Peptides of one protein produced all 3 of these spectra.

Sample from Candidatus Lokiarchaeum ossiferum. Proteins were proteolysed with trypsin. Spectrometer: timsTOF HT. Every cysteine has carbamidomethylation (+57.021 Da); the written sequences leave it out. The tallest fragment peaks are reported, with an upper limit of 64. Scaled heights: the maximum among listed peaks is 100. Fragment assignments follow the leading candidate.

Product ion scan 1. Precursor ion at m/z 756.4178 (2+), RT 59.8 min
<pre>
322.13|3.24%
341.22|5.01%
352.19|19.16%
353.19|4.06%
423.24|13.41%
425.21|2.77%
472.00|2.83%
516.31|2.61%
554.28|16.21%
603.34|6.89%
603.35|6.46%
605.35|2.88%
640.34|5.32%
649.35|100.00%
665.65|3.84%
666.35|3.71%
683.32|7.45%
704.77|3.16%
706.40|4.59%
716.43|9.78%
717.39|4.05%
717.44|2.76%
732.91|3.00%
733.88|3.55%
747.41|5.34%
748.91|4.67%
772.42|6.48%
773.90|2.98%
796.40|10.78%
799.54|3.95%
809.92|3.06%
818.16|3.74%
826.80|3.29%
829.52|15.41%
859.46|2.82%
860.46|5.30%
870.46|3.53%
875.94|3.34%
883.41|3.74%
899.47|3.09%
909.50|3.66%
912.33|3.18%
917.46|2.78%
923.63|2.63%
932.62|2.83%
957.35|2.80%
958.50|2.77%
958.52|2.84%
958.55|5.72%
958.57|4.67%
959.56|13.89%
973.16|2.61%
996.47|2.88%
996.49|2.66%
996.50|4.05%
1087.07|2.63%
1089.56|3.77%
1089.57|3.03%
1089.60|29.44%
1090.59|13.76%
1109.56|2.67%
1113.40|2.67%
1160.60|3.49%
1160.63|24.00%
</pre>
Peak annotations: 516.31 -> y4 | 603.35 -> y5 | 716.43 -> y6 | 829.52 -> y7 | 958.55 -> y8 | 1089.60 -> y9 | 1160.63 -> y10 | 649.35 -> y11^2 | 352.19 -> b3 | 423.24 -> b4 | 554.28 -> b5 | 683.32 -> b6 | 796.40 -> b7 | 909.50 -> b8 | 996.50 -> b9 | 640.34 -> y11-18^2 | 747.41 -> precursor-18^2
Putative peptide: TIHAMELISELVR
Confidence: confident, 99%
Other contenders: n/a

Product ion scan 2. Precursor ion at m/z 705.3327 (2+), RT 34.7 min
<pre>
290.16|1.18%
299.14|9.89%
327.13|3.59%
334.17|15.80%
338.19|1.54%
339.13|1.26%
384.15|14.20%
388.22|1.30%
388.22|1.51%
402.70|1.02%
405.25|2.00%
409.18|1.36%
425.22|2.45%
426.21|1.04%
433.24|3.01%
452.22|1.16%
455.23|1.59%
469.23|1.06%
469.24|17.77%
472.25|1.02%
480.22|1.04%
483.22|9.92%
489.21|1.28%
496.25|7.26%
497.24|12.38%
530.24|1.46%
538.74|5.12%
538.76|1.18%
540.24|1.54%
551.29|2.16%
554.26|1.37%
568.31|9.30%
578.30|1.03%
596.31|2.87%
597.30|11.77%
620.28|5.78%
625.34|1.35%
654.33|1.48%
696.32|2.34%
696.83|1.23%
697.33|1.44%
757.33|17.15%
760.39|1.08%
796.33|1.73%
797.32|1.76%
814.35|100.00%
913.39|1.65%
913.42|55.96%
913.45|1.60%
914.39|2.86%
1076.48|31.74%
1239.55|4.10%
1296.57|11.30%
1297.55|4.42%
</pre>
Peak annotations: 338.19 -> y2 | 425.22 -> y3 | 496.25 -> y4 | 597.30 -> y5 | 757.33 -> y6 | 814.35 -> y7 | 913.42 -> y8 | 1076.48 -> y9 | 538.74 -> y9^2 | 1239.55 -> y10 | 620.28 -> y10^2 | 1296.57 -> y11 | 334.17 -> b3 | 497.24 -> b4 | 596.31 -> b5 | 914.39 -> b8 | 796.33 -> y7-18 | 797.32 -> y7-17 | 578.30 -> b5-18 | 469.24 -> a4 | 568.31 -> a5 | 696.32 -> precursor-18^2 | 696.83 -> precursor-17^2 | 327.13 -> YY internal | 384.15 -> GYY internal | 483.22 -> GYYV internal | 697.33 -> precursor-17^2 13C
Putative peptide: IGYYVGCTASYR
Confidence: confident, 99%
Other contenders: n/a

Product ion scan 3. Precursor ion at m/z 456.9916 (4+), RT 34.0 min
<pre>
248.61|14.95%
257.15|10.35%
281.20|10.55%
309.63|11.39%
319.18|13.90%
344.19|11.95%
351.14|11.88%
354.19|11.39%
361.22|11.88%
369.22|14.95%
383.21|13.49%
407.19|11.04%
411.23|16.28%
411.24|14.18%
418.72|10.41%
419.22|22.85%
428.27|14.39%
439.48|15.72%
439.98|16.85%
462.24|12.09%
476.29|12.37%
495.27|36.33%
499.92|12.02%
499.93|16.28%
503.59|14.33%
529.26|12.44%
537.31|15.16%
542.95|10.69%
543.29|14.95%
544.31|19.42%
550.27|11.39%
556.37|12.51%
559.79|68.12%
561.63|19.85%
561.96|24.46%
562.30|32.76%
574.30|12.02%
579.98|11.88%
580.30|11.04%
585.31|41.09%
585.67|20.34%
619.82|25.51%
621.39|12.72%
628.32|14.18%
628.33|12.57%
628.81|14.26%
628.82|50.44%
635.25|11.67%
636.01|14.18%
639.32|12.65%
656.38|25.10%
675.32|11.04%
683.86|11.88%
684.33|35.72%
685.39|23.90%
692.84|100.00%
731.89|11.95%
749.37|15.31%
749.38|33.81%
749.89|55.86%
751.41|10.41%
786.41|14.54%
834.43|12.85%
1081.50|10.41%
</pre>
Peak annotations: 428.27 -> y3 | 656.38 -> y5 | 495.27 -> y7^2 | 559.79 -> y8^2 | 628.32 -> y9^2 | 419.22 -> y9^3 | 692.84 -> y10^2 | 462.24 -> y10^3 | 749.38 -> y11^2 | 499.93 -> y11^3 | 561.63 -> y13^3 | 585.31 -> y14^3 | 354.19 -> b7^2 | 418.72 -> b8^2 | 411.24 -> y3-17 | 786.41 -> y6-17 | 619.82 -> y9-17^2 | 684.33 -> y10-17^2 | 561.96 -> y13^3 13C | 562.30 -> y13^3 13C2 | 749.89 -> y11^2 13C
Putative peptide: AAGKIEHEWFEVPRR
Confidence: confident, 99%
Other contenders: n/a

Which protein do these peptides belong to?
Dihydromethanophenazine:CoB--CoM heterodisulfide reductase subunit D (NEF87_004857, A0ABY6HYH4).

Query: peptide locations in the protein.
IGYYVGCTASYR (176-187), TIHAMELISELVR (272-284), AAGKIEHEWFEVPRR (334-348).

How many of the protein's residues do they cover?
Together they cover 40 out of 469 residues (9%).